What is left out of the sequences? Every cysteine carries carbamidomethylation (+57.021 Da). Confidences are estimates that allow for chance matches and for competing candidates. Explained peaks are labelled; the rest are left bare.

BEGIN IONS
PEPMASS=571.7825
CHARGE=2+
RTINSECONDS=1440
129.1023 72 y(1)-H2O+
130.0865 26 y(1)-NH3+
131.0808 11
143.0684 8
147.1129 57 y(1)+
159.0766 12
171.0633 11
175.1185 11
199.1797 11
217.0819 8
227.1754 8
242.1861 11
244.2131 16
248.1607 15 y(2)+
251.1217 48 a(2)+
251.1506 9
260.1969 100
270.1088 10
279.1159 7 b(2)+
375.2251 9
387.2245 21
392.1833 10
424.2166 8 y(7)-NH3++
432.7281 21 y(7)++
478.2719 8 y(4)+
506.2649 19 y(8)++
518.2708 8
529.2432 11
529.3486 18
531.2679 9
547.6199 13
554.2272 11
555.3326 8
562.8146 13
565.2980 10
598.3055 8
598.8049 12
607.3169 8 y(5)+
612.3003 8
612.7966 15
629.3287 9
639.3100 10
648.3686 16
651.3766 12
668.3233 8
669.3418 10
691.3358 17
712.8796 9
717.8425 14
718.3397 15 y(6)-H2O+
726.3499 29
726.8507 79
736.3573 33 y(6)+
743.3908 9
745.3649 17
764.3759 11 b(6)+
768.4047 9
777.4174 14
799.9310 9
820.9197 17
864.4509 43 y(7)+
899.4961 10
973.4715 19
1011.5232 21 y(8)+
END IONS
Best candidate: MFKEEVMTK - almost certain
Formula: C50H83N11O15S2
Theoretical neutral mass: 1141.5512 Da
Mass error: -0.6 ppm
Intensity explained: 36%
Bonds covered: 8 of 8
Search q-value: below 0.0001
Protein: Hydroxylysine kinase (Hykk, Q5U5V2)
Observed mass: 1141.550 Da
Order taken from the database: none

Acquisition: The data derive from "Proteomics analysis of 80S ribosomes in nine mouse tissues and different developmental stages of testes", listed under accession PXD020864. Species sampled: Mus musculus. Sample conditions: material: kidney; time: adult; extract: 80S ribosome (monosome) proteins. Peptides were generated by digestion with trypsin. Mass spectrometer: Orbitrap Fusion Lumos. Fragmentation method: HCD.